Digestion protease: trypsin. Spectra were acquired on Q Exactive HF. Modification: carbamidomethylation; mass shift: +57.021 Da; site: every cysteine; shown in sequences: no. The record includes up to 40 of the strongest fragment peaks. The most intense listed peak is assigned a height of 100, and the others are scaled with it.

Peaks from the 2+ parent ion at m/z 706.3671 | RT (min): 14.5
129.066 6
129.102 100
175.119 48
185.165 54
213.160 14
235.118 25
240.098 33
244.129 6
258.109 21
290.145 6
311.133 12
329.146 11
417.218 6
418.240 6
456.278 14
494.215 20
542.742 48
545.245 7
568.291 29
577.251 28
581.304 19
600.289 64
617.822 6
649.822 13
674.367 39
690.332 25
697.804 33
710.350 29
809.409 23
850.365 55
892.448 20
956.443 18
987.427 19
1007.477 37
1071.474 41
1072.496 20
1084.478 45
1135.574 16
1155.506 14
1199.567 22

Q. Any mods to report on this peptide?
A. Yes. Modification entry: oxidation on M5.

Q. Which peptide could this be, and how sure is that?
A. LVKDM[Oxidation]VEYKDR (99%)

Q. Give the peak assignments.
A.
* 175.119 = y1
* 185.165 = a2
* 213.160 = b2
* 290.145 = y2
* 418.240 = y3
* 456.278 = b4
* 568.291 = y9-CH4SO 2+
* 581.304 = y4
* 600.289 = y9 2+
* 617.822 = y10-CH4SO 2+
* 649.822 = y10 2+
* 674.367 = p-CH4SO 2+
* 710.350 = y5
* 809.409 = y6
* 892.448 = y7-CH4SO
* 956.443 = y7
* 1007.477 = y8-CH4SO
* 1071.474 = y8
* 1135.574 = y9-CH4SO
* 1199.567 = y9
Further peaks fit a co-eluting peptide: EQAPHCICANGR/2 at m/z 706.81, with b2 258.109, b3 329.146, y4 417.218, y5 577.251, y6 690.332, y7 850.365, y8 987.427, y9 1084.478, y10 1155.506